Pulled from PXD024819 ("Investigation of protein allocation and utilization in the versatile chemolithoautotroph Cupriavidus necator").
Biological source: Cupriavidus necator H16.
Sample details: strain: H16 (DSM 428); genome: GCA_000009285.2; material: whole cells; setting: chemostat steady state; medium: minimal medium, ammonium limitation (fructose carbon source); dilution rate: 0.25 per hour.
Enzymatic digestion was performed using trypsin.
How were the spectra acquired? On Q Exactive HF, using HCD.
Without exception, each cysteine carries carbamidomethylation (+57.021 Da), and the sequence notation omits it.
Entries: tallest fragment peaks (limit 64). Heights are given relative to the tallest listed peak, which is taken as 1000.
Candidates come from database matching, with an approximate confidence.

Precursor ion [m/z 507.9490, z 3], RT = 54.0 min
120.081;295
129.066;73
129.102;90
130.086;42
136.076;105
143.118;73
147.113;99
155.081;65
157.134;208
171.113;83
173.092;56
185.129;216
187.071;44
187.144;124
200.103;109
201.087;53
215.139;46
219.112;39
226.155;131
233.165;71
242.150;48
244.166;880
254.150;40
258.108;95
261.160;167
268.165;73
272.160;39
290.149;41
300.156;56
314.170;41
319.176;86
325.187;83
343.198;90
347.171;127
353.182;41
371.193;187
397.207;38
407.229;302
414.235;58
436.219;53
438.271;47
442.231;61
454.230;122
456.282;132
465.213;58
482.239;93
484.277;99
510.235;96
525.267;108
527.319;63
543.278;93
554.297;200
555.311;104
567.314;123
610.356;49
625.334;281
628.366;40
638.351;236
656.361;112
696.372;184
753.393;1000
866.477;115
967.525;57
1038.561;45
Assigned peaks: 120.081 is imm. F, 129.066 is internal GA, 129.102 is y1-H2O, 130.086 is y1-NH3, 136.076 is imm. Y, 143.118 is internal GI-CO, 147.113 is y1, 155.081 is internal AT-H2O, 157.134 is a2, 171.113 is internal GI, 173.092 is internal AT, 185.129 is b2, 187.071 is internal EG, 187.144 is internal TI-CO, 200.103 is internal GAA, 201.087 is internal AE, 215.139 is internal TI, 219.112 is internal AF, 226.155 is y2-H2O, 242.150 is internal GIA, 244.166 is y2, 254.150 is internal TIG-H2O, 258.108 is internal AEG, 272.160 is internal TIG, 290.149 is internal AAF, 300.156 is internal EGI, 314.170 is b3, 343.198 is a4, 347.171 is internal GAAF, 353.182 is b4-H2O, 371.193 is b4, 407.229 is y3, 456.282 is a5, 484.277 is b5, 527.319 is a6, 554.297 is y4, 555.311 is b6, 625.334 is y5, 628.366 is a7, 638.351 is b7-H2O, 656.361 is b7, 696.372 is y6, 753.393 is y7, 866.477 is y8, 967.525 is y9, 1038.561 is y10
First choice: LAEGIATIGAAFYPK
Certainty: 99%
PTMs: none
Precursor error: +0.8 ppm
Matched intensity: 82%
Source protein: Phosphoenolpyruvate synthase (ppsA, Q0KA33)
Protein positions: 562-576
Species: Cupriavidus necator